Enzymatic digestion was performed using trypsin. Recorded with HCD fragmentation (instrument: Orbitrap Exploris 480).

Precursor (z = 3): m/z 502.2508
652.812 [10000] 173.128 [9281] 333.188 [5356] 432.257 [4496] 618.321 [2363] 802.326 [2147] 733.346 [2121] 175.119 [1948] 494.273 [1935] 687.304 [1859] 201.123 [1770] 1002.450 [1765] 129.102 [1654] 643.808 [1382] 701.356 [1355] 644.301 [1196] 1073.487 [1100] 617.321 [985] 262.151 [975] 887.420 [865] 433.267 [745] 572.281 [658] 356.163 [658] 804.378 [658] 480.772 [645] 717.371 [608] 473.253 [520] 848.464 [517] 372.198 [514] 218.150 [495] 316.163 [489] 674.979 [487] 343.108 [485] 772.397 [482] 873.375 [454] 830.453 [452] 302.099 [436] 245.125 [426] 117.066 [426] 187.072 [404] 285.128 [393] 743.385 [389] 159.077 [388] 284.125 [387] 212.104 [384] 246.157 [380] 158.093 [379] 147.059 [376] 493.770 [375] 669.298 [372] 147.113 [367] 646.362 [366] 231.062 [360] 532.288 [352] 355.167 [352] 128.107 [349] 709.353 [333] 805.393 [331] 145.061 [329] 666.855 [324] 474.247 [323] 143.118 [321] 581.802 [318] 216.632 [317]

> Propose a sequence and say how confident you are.
SISRQEADDAVASR
ID confidence: 0.99

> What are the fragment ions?
652.812: y12^2+; 173.128: a2; 333.188: y3; 432.257: y4; 618.321: y6; 733.346: y7; 175.119: y1; 201.123: b2; 1002.450: b9; 643.808: y12-H2O^2+; 701.356: b6; 644.301: y12-NH3^2+; 1073.487: b10; 262.151: y2; 887.420: b8; 804.378: y8; 372.198: int. SRQ; 316.163: y3-NH3; 772.397: b7; 302.099: int. ADD; 245.125: y2-NH3; 187.072: int. AD; 159.077: int. AS; 158.093: y1-NH3; 231.062: int. DD; 709.353: y13^2+; 216.632: y4^2+

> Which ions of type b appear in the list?
b2, b6, b7, b8, b9 and b10.